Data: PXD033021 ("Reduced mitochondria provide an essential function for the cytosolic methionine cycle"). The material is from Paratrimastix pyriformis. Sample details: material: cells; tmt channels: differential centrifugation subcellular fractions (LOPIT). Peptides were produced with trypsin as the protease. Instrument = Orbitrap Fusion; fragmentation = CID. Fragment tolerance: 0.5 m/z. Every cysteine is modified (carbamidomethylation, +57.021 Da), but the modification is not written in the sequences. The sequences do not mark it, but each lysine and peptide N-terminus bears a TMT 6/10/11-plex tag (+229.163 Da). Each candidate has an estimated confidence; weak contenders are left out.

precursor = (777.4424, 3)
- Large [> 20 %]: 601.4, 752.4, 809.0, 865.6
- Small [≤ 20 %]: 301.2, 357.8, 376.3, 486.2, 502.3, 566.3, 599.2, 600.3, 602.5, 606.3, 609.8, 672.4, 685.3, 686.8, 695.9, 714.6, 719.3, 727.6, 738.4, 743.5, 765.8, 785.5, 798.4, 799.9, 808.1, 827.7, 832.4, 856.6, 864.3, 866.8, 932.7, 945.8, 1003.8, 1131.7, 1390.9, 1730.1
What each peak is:
- 376.3: y1 +K
- 714.6: y4 +IPQ
- 827.7: y5 +L
- 600.3: y9^2
- 672.4: b4
- 785.5: b5 +I
- 932.7: b6 +F
- 1003.8: b7 +A
- 1131.7: b8 +Q
- 609.8: b9^2 +S
- 695.9: b11^2 +GD
- 752.4: b12^2 +I
- 809.0: b13^2 +L
- 601.4: b3 or y3
- 865.6: y14^2 or b14^2
Putative peptide: DQQAIFAQSGDILIPQK
Confidence: 99%
PTMs: only the fixed ones; Molecular formula: C99[13C]8H174N24[15N]2O31; Mass error: +0.3 ppm; Bonds covered: 10 of 16; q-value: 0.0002; Protein match: RING-type domain-containing protein (PAPYR_2627, A0ABQ8UUW8); Position in protein: 1094-1110; Precursor neutral mass: 2329.305 Da